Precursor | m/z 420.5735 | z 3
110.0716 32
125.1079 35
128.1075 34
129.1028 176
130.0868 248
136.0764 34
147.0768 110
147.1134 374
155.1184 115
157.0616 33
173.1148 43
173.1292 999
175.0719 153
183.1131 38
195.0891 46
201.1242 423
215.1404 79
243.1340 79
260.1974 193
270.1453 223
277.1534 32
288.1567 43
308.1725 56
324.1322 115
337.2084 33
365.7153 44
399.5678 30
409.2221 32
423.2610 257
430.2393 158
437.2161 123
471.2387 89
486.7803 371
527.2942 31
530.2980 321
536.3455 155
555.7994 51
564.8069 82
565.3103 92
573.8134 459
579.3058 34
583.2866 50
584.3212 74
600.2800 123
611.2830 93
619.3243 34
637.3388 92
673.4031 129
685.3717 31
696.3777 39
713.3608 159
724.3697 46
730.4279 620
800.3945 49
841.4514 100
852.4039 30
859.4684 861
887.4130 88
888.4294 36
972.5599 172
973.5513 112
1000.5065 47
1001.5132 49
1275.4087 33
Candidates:
* LSSLEGHIYLK (prob. 0.99)
Chemical formula: C58H94N14O17 | Calculated mass: 1258.6921 Da | Precursor mass error: +5.2 ppm | Bonds covered: 10 of 10 | From protein: Anillin (ANLN, Q9NQW6) | Taxon: Homo sapiens
Peak labels: {"immonium H": 110.0716, "y1-H2O": 129.1028, "y1-NH3": 130.0868, "immonium Y": 136.0764, "internal SS-CO": 147.0768, "y1": 147.1134, "internal SS-H2O": 157.0616, "a2": 173.1292, "internal SS": 175.0719, "b2-H2O": 183.1131, "internal GH": 195.0891, "b2": 201.1242, "internal LE-CO": 215.1404, "internal LE": 243.1340, "y2": 260.1974, "b3-H2O": 270.1453, "internal IY": 277.1534, "b3": 288.1567, "internal GHI": 308.1725, "internal EGH": 324.1322, "y5++": 337.2084, "y6++": 365.7153, "y3": 423.2610, "y7++": 430.2393, "internal LEGH": 437.2161, "internal GHIY": 471.2387, "y8++": 486.7803, "y9++": 530.2980, "y4": 536.3455, "y10-H2O++": 564.8069, "y10-H2O++ 13C": 565.3103, "y10++": 573.8134, "y5": 673.4031, "b7": 724.3697, "y6": 730.4279, "y7-H2O": 841.4514, "y7": 859.4684, "y8": 972.5599, "b9": 1000.5065, "b9 13C": 1001.5132}

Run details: The sample was obtained from Homo sapiens. For these spectra the fragmentation method was HCD.